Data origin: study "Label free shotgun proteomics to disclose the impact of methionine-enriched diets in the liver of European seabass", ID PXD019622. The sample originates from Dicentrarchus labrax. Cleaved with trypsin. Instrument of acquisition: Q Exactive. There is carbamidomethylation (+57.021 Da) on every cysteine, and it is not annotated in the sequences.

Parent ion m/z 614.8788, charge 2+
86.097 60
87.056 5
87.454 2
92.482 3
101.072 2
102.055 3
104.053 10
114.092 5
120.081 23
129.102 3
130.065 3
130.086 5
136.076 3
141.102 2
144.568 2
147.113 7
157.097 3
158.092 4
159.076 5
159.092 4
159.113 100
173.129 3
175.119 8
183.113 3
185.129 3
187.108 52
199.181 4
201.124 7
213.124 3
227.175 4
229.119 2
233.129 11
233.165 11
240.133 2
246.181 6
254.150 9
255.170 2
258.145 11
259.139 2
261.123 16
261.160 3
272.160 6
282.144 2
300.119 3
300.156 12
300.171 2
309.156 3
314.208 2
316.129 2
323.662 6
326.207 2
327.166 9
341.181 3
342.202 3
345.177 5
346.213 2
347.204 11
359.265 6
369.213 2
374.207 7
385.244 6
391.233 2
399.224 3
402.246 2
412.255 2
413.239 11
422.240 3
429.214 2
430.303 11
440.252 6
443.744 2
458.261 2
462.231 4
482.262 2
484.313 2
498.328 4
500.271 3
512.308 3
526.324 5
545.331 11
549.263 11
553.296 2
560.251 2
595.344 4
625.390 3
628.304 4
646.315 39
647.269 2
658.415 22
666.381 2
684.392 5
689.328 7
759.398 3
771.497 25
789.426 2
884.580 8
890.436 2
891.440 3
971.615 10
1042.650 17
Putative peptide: SVASLILDALVK
Assignment confidence: high, 99%
Other candidates: none close
Mods: none | Molecular formula: C56H101N13O17 | Calculated mass: 1227.7438 Da | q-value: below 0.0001 | Organism: Dicentrarchus labrax
Fragment annotation: 86.097 (Imm-L/I); 129.102 (y1-18); 130.086 (y1-17); 147.113 (y1); 159.076 (int(AS)); 159.113 (a2); 173.129 (int(SL-28)); 183.113 (int(SL-18)); 185.129 (int(AL)); 187.108 (b2); 199.181 (int(LI-28)); 201.124 (int(SL)); 227.175 (int(LI)); 229.119 (int(LD)); 240.133 (b3-18); 246.181 (y2); 254.150 (int(ASL-18)); 258.145 (b3); 272.160 (int(ASL)); 300.156 (int(LDA)); 314.208 (int(SLI)); 327.166 (b4-18); 342.202 (int(ILD)); 345.177 (b4); 359.265 (y3); 385.244 (int(ASLI)); 399.224 (int(DALV)); 413.239 (int(ILDA)); 430.303 (y4); 440.252 (b5-18); 458.261 (b5); 545.331 (y5); 658.415 (y6); 771.497 (y7); 884.580 (y8); 971.615 (y9); 1042.650 (y10)
Further peaks fit a co-eluting peptide: LFPYIWEMLPSDATR/3 at m/z 613.64, with 175.119 (y1); 261.160 (b2); 347.204 (y3); 462.231 (y4); 549.263 (y5); 646.315 (y6); 759.398 (y7); 890.436 (y8)